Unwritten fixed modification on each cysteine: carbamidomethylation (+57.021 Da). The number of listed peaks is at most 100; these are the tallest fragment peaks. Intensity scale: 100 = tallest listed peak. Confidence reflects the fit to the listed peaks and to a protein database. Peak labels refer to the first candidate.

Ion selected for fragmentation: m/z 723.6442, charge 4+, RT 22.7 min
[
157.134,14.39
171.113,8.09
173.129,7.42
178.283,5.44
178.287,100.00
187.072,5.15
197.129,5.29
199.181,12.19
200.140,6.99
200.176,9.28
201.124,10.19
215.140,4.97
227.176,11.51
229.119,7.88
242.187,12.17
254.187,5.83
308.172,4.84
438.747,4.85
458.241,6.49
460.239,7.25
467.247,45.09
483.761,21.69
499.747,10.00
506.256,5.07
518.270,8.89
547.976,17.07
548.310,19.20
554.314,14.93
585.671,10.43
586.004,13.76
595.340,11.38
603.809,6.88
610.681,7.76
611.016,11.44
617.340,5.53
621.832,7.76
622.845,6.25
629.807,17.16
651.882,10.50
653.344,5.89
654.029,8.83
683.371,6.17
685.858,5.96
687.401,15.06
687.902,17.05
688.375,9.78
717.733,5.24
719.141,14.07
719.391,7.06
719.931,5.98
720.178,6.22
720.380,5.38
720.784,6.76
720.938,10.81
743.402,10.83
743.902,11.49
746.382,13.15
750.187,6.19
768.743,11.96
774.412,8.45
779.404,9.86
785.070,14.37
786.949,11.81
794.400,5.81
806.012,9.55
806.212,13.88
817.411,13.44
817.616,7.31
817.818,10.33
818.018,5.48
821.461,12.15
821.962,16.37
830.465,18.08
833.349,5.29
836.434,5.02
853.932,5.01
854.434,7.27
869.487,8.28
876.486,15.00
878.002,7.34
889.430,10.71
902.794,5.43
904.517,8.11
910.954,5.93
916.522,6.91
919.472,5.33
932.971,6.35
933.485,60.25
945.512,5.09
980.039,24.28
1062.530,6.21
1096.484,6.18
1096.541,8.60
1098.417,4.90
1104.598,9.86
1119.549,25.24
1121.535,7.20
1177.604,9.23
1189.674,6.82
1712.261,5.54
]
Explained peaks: y6 = 779.404, y7 +G = 836.434, y8 +P = 933.485, y8++ = 467.247, y9 +E = 1062.530, y10 +G = 1119.549, y27+++ = 945.512, b3 +GHI = 308.172, b12 = 1189.674, b12++ = 595.340, b13++ +I = 651.882, b14++ +A = 687.401, b16++ +AQ = 786.949, b17++ +S = 830.465, b19+++ +IG = 610.681, b20++ +E = 980.039, y8-CH4SO = 869.487, y8-H2O++ = 458.241, b5-NH3 = 518.270, b17-H2O++ = 821.461, b18-H2O++ = 878.002, p-H2O++++ = 719.141, p-NH3++++ = 719.391, b19+++ isotope = 611.016, b14++ isotope = 687.902, b17-H2O++ isotope = 821.962
Hits: {"GHIINKGEAIGVIAAQSIGEPGTQLTM[Oxidation]R[Methyl]": "35%", "anything else": "65%"}
Precursor neutral mass: 2890.548 Da

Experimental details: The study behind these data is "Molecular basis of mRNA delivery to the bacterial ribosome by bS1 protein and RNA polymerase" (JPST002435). Derived from Escherichia coli. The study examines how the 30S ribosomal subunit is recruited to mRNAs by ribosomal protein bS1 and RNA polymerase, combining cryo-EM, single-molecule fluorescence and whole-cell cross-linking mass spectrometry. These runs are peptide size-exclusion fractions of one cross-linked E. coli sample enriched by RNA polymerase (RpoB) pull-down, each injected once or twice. The sample: fraction: peptide SEC fraction 6. Protease used: trypsin. Fragment spectra were generated by HCD and measured on Orbitrap Fusion Lumos.